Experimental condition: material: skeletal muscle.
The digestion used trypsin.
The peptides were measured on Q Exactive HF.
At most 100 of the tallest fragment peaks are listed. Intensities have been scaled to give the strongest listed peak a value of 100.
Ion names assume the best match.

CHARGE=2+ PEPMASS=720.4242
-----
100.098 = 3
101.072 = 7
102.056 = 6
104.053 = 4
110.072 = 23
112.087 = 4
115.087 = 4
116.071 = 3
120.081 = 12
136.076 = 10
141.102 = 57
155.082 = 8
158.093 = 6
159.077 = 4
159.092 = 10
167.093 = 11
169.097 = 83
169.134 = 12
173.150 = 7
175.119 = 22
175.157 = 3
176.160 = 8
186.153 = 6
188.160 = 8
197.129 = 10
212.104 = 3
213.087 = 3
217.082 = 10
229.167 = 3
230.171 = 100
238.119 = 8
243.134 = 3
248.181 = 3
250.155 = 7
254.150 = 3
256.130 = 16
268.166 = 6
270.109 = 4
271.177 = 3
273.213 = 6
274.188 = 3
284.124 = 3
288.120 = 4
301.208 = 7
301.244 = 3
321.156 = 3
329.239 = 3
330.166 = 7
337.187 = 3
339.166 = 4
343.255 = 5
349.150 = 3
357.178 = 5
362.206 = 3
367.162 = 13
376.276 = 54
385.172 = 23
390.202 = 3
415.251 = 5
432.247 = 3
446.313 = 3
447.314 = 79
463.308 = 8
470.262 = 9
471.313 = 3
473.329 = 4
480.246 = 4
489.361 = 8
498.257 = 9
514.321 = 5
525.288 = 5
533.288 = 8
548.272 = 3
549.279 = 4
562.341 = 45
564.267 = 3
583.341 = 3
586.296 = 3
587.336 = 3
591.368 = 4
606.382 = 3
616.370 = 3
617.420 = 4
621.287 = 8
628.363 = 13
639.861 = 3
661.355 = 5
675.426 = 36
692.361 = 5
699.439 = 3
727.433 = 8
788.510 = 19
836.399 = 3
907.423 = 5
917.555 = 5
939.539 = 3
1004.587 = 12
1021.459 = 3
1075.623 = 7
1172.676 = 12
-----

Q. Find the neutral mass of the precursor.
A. Take the m/z, subtract 1.00728, multiply what remains by 2, and you get 1438.834 Da.

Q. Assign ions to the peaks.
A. imm E 102.056; a(2) 141.102; int. AS 159.077; b(2) 169.097; int. PV-CO 169.134; int. PV 197.129; int. SE 217.082; tag ion 230.171; int. PAS-H2O 238.119; int. EL 243.134; b(3)-H2O 250.155; int. PAS 256.130; b(3) 268.166; int. ASE-H2O 270.109; int. ASE 288.120; int. SEL 330.166; y(1) 376.276; int. PASE 385.172; y(2) 447.314; int. PASEL 498.257; y(3) 562.341; y(4) 675.426; y(5) 788.510; y(6) 917.555; y(7) 1004.587; y(8) 1075.623; y(9) 1172.676

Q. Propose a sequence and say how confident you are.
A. APVPASELLDAK(tmt)
Chance of being right: 99%
Runners-up: none found